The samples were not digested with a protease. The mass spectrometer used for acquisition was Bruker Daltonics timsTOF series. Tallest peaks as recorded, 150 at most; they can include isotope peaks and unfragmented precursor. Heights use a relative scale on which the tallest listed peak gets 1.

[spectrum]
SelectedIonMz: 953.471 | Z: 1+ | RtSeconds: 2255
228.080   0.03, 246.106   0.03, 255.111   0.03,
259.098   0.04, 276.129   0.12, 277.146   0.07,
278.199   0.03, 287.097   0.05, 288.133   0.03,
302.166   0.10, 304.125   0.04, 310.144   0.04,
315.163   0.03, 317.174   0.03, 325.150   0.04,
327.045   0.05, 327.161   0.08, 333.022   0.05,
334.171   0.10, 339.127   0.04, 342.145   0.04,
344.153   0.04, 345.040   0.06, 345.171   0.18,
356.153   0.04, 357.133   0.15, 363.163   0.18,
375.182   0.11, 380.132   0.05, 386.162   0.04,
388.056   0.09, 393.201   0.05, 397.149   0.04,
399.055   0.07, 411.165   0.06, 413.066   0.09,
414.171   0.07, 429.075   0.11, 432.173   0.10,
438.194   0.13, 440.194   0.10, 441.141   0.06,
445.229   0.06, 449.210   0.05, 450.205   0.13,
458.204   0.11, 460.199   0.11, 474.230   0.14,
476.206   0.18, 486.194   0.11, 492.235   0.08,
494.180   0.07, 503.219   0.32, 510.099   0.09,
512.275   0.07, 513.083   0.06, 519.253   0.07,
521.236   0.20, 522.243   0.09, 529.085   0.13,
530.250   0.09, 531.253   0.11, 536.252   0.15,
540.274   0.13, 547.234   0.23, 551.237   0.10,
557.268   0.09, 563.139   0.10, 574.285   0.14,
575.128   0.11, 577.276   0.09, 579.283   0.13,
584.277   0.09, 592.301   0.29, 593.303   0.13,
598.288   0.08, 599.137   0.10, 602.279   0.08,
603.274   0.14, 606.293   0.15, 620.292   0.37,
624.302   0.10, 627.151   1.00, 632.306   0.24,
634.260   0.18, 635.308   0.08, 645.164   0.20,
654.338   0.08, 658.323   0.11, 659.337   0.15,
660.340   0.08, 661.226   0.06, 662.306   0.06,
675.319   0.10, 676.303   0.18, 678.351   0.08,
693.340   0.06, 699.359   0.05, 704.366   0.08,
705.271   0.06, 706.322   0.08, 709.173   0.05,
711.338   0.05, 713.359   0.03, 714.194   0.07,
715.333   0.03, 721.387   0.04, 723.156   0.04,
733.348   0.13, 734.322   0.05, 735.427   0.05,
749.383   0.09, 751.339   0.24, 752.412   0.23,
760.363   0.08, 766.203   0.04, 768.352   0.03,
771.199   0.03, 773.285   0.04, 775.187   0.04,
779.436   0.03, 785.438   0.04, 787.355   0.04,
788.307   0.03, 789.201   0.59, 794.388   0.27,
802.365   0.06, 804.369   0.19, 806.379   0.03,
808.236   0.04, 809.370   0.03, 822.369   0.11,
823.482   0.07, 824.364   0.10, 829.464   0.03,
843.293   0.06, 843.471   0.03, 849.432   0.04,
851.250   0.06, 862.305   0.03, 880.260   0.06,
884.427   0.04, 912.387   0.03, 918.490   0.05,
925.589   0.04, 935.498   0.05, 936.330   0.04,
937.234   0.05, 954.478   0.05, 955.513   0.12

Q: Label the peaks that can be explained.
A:
334.171	y3+
678.351	y7+
806.379	y8+
276.129	b2+
363.163	b3+
450.205	b4+
521.236	b5+
620.292	b6+
751.339	b7+
822.369	b8+
432.173	b4-H2O+
503.219	b5-H2O+
602.279	b6-H2O+
603.274	b6-NH3+
733.348	b7-H2O+
734.322	b7-NH3+
804.369	b8-H2O+
592.301	a6+
794.388	a8+
246.106	SSA internal
345.171	SSAV internal
522.243	b5+ 13C
593.303	a6+ 13C

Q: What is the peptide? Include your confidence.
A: FQSSAVMAL
Estimated confidence: 0.99

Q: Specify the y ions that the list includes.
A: y3, y7 and y8.

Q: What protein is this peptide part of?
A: Histone H3.1 (H3C1, P68431), residues 85 to 93; it is shared, with other genes numbering 3.

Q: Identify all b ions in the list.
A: b2, b3, b4, b5, b6, b7 and b8.